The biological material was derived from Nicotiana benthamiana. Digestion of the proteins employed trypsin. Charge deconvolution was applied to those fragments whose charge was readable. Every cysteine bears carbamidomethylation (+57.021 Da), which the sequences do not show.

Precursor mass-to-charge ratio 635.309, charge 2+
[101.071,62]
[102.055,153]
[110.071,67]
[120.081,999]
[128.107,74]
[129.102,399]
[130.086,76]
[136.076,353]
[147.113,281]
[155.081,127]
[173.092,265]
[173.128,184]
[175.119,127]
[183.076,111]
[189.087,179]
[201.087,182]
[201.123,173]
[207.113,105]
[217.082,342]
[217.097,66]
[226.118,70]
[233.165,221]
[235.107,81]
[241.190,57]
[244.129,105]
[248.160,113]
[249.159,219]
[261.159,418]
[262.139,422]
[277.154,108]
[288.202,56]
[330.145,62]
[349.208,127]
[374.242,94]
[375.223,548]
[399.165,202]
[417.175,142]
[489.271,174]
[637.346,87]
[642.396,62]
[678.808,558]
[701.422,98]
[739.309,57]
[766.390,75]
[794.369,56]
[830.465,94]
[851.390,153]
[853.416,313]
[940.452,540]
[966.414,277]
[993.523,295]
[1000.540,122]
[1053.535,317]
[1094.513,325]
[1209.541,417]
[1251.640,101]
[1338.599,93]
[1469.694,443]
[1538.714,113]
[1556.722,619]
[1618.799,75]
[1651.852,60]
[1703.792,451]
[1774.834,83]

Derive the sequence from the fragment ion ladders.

The precursor ion at m/z 635.309 carries charge 2+, so its neutral mass is 1268.603 Da.

Here is the y series, read from the C-terminus and starting from water plus a proton (19.018):
y1 175.119: +156.101 = R
y2 288.202: +113.083 = L/I
y4 637.346: +349.144 = tentatively W + Y, order unknown
y5 766.390: +129.044 = E
y6 853.416: +87.026 = S
y7 940.452: +87.036 = S
y8 1053.535: +113.083 = L/I
Step from the final y ion to the whole peptide (MH+): 216.08 = tentatively D + T, or E + S, order unknown

Sequence with mass gaps: [216.08 Da]LSSE[349.144 Da]LR. I and L are not distinguished.

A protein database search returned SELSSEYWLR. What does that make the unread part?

SE weighs 216.075, for the gap of 216.08.
YW weighs 349.143, for the gap of 349.144.
Calculated mass 1268.604 Da; observed 1268.603 Da.

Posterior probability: 0.99
Peak annotations: y7 at 940.452 | Y immonium at 136.076 | b2 at 217.082 | y8 at 1053.535 | y6 at 853.416 | a2 at 189.087 | E immonium at 102.055 | y1 at 175.119 | y4 at 637.346 | y5 at 766.390 | y2 at 288.202